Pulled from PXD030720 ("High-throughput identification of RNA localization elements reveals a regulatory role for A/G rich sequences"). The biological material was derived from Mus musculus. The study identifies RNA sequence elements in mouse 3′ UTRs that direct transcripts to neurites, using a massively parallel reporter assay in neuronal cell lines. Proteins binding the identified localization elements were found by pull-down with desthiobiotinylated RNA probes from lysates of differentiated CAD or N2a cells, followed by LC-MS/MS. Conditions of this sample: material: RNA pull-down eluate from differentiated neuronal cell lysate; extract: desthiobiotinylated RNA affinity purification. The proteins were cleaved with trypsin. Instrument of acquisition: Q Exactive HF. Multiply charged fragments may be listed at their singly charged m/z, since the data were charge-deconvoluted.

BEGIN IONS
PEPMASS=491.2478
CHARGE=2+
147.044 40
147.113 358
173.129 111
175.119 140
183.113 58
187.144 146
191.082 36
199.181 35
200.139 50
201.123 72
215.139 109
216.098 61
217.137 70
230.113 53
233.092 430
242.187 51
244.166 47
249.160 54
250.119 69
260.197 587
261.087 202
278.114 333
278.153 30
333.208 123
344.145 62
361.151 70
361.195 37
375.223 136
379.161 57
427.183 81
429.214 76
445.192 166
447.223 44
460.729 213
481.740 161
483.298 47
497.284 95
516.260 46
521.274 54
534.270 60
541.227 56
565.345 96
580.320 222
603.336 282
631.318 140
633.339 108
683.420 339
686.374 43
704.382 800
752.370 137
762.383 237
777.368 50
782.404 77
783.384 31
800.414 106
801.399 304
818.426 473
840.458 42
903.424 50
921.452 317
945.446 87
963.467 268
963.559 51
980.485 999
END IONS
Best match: YNTDDLLK
Confidence in the match: low
Not ruled out: NYTDDLLK (very low)
Precursor neutral mass: 980.481 Da
Marked peaks, taking the likeliest candidate: 704.382: y6, 260.197: y2, 818.426: y7, 147.113: y1, 278.114: b2, 801.399: y7-NH3, 603.336: y5, 261.087: b2-NH3, 445.192: int TDDL, 800.414: y7-H2O, 361.151: b3-H2O, 250.119: a2, 344.145: int DDL, 379.161: b3, 242.187: y2-H2O, 686.374: y6-H2O